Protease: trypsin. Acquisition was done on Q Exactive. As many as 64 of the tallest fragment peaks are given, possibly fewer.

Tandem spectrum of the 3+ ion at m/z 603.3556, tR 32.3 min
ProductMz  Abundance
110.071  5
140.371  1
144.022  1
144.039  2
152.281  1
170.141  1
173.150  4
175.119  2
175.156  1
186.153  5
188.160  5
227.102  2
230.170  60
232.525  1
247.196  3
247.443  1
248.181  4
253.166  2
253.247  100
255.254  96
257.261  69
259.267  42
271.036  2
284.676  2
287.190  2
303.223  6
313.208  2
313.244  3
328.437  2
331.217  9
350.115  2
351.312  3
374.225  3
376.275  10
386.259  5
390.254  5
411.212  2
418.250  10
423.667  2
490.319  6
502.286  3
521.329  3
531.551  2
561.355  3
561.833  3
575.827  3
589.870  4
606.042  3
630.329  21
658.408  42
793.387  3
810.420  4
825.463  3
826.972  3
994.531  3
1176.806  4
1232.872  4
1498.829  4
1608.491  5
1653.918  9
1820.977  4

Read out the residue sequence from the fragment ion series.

The uncharged mass of the precursor at m/z 603.3556 (3+) is 1807.045 Da.

y series, read from the C-terminus, starting from water plus a proton (19.018):
y1 376.275: +357.257 = K(+229.16)
y2 490.319: +114.044 = N
y3 561.355: +71.036 = A
y4 658.408: +97.053 = P
MH+ - last y ion: 1149.64 = a gap, not read here

The b ions, taken from the N-terminus, build up from a proton (1.007):
b1 331.217: +330.210 = T with the terminal +229.16
b2 418.250: +87.033 = S
b4 630.329: +212.079 = tentatively D + P, order unknown
b5 793.387: +163.058 = Y

Between the cleavages of b 793.387 and y 658.408, by the precursor mass: 357.26 = K(+229.16)

Putting the steps together: (tmt)-TS<212.079>YK(tmt)PANK(tmt). This is not a full sequence.

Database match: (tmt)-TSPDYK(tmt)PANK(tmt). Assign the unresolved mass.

- PD: calculated 212.080, observed 212.079
Whole peptide: calculated 1807.045 Da, measured 1807.045.

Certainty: 99%
Peaks accounted for: 230.17 (whole tag); 303.22 (a1); 331.22 (b1); 376.28 (y1); 390.25 (a2); 418.25 (b2); 490.32 (y2); 561.36 (y3); 575.83 (b6^2); 589.87 (y6^2); 630.33 (b4); 658.41 (y4); 793.39 (b5)